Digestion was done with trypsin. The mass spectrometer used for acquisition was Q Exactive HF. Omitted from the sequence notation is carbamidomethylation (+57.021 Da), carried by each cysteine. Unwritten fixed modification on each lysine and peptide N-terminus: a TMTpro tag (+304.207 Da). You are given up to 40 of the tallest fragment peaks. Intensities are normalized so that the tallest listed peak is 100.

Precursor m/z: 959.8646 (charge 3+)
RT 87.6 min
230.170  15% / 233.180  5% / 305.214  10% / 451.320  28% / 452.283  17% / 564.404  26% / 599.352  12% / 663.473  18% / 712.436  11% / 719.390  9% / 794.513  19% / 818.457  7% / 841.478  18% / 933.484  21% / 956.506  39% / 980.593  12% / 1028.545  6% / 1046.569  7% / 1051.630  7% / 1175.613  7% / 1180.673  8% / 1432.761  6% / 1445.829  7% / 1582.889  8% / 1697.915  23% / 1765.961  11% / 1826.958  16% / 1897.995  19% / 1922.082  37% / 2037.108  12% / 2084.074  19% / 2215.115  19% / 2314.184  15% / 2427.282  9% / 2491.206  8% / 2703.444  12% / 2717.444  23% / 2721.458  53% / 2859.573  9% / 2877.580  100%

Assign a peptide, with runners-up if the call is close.
FFLEN[Deamidated]GKHDEAWMVLK
Confidence: 99%

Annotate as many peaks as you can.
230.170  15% ? / 233.180  5% ? / 305.214  10% tag ion / 451.320  28% y1 / 452.283  17% b1 / 564.404  26% y2 / 599.352  12% b2 / 663.473  18% y3 / 712.436  11% b3 / 719.390  9% ? / 794.513  19% y4 / 818.457  7% ? / 841.478  18% b4 / 933.484  21% ? / 956.506  39% b5 / 980.593  12% y5 / 1028.545  6% ? / 1046.569  7% ? / 1051.630  7% y6 / 1175.613  7% ? / 1180.673  8% y7 / 1432.761  6% y9 / 1445.829  7% b7 / 1582.889  8% b8 / 1697.915  23% b9 / 1765.961  11% ? / 1826.958  16% b10 / 1897.995  19% b11 / 1922.082  37% y11 / 2037.108  12% y12 / 2084.074  19% b12 / 2215.115  19% b13 / 2314.184  15% b14 / 2427.282  9% b15 / 2491.206  8% ? / 2703.444  12% ? / 2717.444  23% ? / 2721.458  53% ? / 2859.573  9% ? / 2877.580  100% p